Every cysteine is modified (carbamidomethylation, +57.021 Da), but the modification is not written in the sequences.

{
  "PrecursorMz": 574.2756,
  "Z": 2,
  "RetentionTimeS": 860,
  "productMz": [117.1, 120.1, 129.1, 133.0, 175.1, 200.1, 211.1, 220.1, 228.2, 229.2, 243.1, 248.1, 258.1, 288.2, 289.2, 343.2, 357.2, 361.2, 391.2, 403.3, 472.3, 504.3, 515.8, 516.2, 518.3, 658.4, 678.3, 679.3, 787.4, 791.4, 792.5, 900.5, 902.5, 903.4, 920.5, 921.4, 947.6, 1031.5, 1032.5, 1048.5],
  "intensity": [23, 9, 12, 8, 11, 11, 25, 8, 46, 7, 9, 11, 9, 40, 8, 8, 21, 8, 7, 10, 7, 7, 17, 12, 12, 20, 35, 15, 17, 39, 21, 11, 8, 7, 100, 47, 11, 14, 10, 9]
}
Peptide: VQEICDDLR [high, 99%]
PTMs: only the fixed ones
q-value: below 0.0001
Protein match: Phosphoribosylformylglycinamidine synthase subunit PurS (purS, A9A5G2)
Location: 62-70
Taxon: Nitrosopumilus maritimus
Precursor neutral mass: 1146.537 Da
Order taken from the database: none
Fragment assignments:
y7	920.5
y7 13C	921.4
b2	228.2
y2	288.2
y6	791.4
y5	678.3
b2-NH3	211.1
b3	357.2
y6 13C	792.5
y8-H2O 2+	515.8
y5 13C	679.3
y8-NH3	1031.5
y4	518.3
y1	175.1
a2	200.1
y3	403.3
y8-NH3 13C	1032.5
y8	1048.5
y7-H2O	902.5

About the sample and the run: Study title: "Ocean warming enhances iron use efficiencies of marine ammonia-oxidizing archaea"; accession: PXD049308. The sample under study is from Nitrosopumilus maritimus SCM1. Peptides were generated by digestion with trypsin. Run on Orbitrap Fusion. Fragment masses are of low resolution, good to about 0.5 m/z.